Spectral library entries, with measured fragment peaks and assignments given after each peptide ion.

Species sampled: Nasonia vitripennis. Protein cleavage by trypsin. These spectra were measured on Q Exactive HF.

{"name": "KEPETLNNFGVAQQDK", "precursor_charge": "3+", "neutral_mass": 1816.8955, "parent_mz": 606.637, "data": [[960.467, 0.72], [936.442, 0.23], [934.462, 0.55], [933.460, 0.22], [927.450, 0.18], [926.458, 0.38, "b8"], [909.425, 0.09, "b8-NH3"], [878.419, 0.08], [812.406, 0.16, "b7"], [747.365, 0.09], [745.382, 1.00, "y7"], [742.376, 0.21], [734.381, 0.16], [698.365, 0.15, "b6"], [688.359, 0.21, "y6"], [634.318, 0.22], [590.289, 0.18], [589.293, 0.81, "y5"], [585.286, 0.16, "b5"], [518.252, 0.08, "y4"], [501.228, 0.09, "y4-NH3"], [390.195, 0.09, "y3"], [288.203, 0.08], [277.152, 0.30], [251.150, 0.45], [249.159, 0.54], [240.133, 0.21, "b2-H2O"], [234.144, 0.19], [234.121, 0.08], [228.132, 0.15, "GVA internal"], [223.155, 0.63], [201.122, 0.18], [200.138, 0.16], [175.119, 0.36], [173.128, 0.18], [159.091, 0.09], [147.113, 0.35, "y1"], [136.076, 0.66], [130.086, 0.20, "y1-NH3"], [129.102, 0.78, "y1-H2O"]]}
Estimated probability: 0.99

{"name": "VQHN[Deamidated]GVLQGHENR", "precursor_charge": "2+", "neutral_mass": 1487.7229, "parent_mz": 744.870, "data": [[1262.597, 0.30, "y11 iso1"], [1261.598, 0.21, "y11"], [1148.552, 0.06], [1124.545, 0.66, "y10"], [1106.551, 0.07], [1020.496, 0.07], [1009.514, 0.44, "y9"], [853.429, 0.26, "y7"], [793.450, 0.06], [740.343, 0.19, "y6"], [736.848, 0.33], [736.354, 0.24, "precursor-NH3++"], [735.856, 0.09, "precursor-H2O++"], [727.849, 0.07], [727.383, 0.09], [686.826, 0.20, "y12-NH3++"], [631.304, 1.00, "y11++"], [623.291, 0.07], [622.297, 0.27, "y11-H2O++"], [613.283, 0.07], [612.288, 0.24, "y5"], [562.781, 0.16, "y10++"], [561.284, 0.07], [480.220, 0.14, "b4"], [460.235, 0.07], [383.204, 0.06], [373.207, 0.58], [365.191, 0.36, "b3"], [355.194, 0.09], [289.162, 0.19, "y2"], [253.093, 0.15, "HN[Deamidated] internal"], [228.134, 0.25, "b2"], [211.108, 0.07, "b2-NH3"], [200.139, 0.33, "a2"], [175.118, 0.17, "y1"], [156.076, 0.08], [147.113, 0.20], [129.102, 0.36], [117.102, 0.08], [110.071, 0.42, "H immonium"]]}
Estimated probability: 0.99